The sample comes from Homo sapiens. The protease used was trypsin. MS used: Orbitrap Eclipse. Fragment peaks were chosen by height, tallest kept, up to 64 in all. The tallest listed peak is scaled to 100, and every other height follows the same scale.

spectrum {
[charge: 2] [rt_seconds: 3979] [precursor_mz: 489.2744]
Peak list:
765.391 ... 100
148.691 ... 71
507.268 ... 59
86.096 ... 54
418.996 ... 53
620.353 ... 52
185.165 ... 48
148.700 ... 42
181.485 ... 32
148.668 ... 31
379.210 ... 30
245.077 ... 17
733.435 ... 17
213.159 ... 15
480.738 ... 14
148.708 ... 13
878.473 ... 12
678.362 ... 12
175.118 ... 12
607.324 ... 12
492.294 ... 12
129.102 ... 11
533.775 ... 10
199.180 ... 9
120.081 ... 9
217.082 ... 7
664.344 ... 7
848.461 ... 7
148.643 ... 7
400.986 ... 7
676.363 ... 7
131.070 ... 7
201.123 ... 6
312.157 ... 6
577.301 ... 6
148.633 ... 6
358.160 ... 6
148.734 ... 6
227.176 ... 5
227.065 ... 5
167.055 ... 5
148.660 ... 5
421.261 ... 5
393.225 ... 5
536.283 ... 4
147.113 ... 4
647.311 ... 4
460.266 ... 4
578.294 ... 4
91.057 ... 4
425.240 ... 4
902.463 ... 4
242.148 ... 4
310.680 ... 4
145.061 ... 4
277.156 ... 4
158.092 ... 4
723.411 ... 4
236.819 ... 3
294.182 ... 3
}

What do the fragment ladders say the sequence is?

The precursor is at m/z 489.2744, its charge is 2+, and its neutral mass is 976.534 Da.

Take water plus a proton (19.018) as the start and read the y series from the C-terminus:
y1 175.118: +156.100 = R
y3 393.225: +218.107 = possibly A + F
y4 492.294: +99.069 = V
y5 607.324: +115.030 = D
y6 678.362: +71.038 = A
y7 765.391: +87.029 = S
y8 878.473: +113.082 = L/I
Mass difference, last y ion to MH+: 99.07 = V

Together the steps give VLSADV{218.107}R, with each open stretch written as its mass. Leu and Ile weigh the same, so both are written L.

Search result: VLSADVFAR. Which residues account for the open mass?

218.107 Da is FA, whose residues add up to 218.106.
Peptide mass: 976.534 Da (calculated).

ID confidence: confident, 99%
Annotation:
y7	765.39
imm. L/I	86.10
a2	185.17
b2	213.16
y8	878.47
y6	678.36
y1	175.12
y5	607.32
y4	492.29
imm. F	120.08
y3	393.23
y1-NH3	158.09